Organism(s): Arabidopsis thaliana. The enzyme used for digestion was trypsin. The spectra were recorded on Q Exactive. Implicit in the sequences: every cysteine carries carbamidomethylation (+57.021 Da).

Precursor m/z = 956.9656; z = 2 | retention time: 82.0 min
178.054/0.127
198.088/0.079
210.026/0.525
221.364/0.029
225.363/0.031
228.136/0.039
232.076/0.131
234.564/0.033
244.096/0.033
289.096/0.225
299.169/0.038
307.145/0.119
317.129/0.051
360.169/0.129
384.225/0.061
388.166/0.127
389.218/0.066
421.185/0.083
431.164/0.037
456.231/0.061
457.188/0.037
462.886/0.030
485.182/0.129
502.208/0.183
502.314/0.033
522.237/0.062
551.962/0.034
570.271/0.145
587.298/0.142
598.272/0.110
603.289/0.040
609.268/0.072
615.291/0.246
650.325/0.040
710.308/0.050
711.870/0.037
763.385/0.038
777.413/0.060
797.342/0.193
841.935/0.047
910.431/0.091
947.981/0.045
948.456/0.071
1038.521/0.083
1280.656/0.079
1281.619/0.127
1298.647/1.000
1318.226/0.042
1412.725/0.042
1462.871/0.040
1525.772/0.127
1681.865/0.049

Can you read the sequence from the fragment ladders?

A precursor at m/z 956.9656 with charge 2+ means a neutral mass of 1911.917 Da.

y ions in order from the C-terminus, measured from water plus a proton (19.018):
y2 307.145: +288.127 = a gap, perhaps C(+57.02) + K
y3 421.185: +114.040 = N
y4 522.237: +101.052 = T
y5 609.268: +87.031 = S
y6 710.308: +101.040 = T
y7 797.342: +87.034 = S
y8 910.431: +113.089 = L/I
y9 1038.521: +128.090 = K
y11 1298.647: +260.126 = a gap, perhaps L/I + M(+15.99), or P + Y
y13 1525.772: +227.125 = a gap, perhaps A + R, or L/I + N, or Q + V
y(n) 1681.865: +156.093 = a gap, perhaps R, or G + V
From the end of the y ladder to the whole peptide (MH+): 231.06 = a gap, perhaps A + C(+57.02)

b series (read from the N-terminus; start 1.007, a proton):
b2 232.076: +231.069 = a gap, perhaps A + C(+57.02)
b3 289.096: +57.020 = G
b4 388.166: +99.070 = V
b5 502.208: +114.042 = N
b6 615.291: +113.083 = L/I

Result: {231.069}GVNL{260.126}KLSTSTN{288.127}, incomplete where a mass is shown. I and L are not distinguished.

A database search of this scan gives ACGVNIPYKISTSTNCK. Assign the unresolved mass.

231.069: AC[+57.0215], 231.068 by calculation
260.126: PY, 260.116 by calculation
288.127: C[+57.0215]K, 288.126 by calculation
Whole peptide: calculated 1911.918 Da, measured 1911.917.

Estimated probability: 99%
Ion assignments: y11 (1298.647) | b6 (615.291) | b3 (289.096) | y7 (797.342) | b5 (502.208) | a6 (587.298) | b2 (232.076) | b5-17 (485.182) | a4 (360.169) | b4 (388.166) | y13 (1525.772) | y11-17 (1281.619) | y2 (307.145) | b6-17 (598.272) | y8 (910.431) | y3 (421.185) | y9 (1038.521) | y11-18 (1280.656) | y5 (609.268) | parent-17^2 (948.456) | internal PYK (389.218) | y4 (522.237) | internal GVNI (384.225) | internal CGV (317.129) | y6 (710.308) | y15 (1681.865) | internal NI (228.136) | y13^2 (763.385)